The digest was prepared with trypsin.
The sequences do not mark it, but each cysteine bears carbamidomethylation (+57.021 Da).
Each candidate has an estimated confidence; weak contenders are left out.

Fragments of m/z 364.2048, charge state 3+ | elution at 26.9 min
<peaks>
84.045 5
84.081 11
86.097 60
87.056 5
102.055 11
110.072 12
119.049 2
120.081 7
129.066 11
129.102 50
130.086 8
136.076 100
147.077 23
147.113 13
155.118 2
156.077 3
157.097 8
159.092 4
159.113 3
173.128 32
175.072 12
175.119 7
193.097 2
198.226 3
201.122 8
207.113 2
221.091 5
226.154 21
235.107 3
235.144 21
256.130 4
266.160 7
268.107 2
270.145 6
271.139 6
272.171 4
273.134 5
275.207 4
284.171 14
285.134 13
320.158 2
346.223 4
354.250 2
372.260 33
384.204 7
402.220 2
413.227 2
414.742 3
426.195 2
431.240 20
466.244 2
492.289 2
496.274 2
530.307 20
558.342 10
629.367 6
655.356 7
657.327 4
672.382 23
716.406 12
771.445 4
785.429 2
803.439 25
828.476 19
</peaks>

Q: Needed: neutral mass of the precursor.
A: 1089.593 Da, i.e. (m/z − 1.00728) × 3.

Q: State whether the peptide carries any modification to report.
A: No, none to report.

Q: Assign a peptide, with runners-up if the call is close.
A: VYGVNWPKK - 99%

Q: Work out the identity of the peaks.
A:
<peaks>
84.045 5 ?
84.081 11 imm(K-NH3)
86.097 60 ?
87.056 5 imm(N)
102.055 11 ?
110.072 12 ?
119.049 2 ?
120.081 7 ?
129.066 11 ?
129.102 50 y1-H2O
130.086 8 y1-NH3
136.076 100 imm(Y)
147.077 23 ?
147.113 13 y1
155.118 2 ?
156.077 3 ?
157.097 8 ?
159.092 4 imm(W)
159.113 3 ?
173.128 32 ?
175.072 12 ?
175.119 7 ?
193.097 2 ?
198.226 3 ?
201.122 8 ?
207.113 2 ?
221.091 5 ?
226.154 21 ?
235.107 3 ?
235.144 21 a2
256.130 4 ?
266.160 7 ?
268.107 2 ?
270.145 6 ?
271.139 6 int. GVN
272.171 4 ?
273.134 5 ?
275.207 4 y2
284.171 14 ?
285.134 13 ?
320.158 2 b3
346.223 4 ?
354.250 2 y3-H2O
372.260 33 y3
384.204 7 ?
402.220 2 ?
413.227 2 ?
414.742 3 y7++
426.195 2 ?
431.240 20 ?
466.244 2 ?
492.289 2 ?
496.274 2 y8++
530.307 20 ?
558.342 10 y4
629.367 6 ?
655.356 7 y5-NH3
657.327 4 ?
672.382 23 y5
716.406 12 ?
771.445 4 y6
785.429 2 ?
803.439 25 ?
828.476 19 y7
</peaks>
Probably mixed in: SSISSVVFHK/3 at m/z 364.20, with b2 175.072, y2 284.171, y3 431.240, y4 530.307, y6 716.406, y7 803.439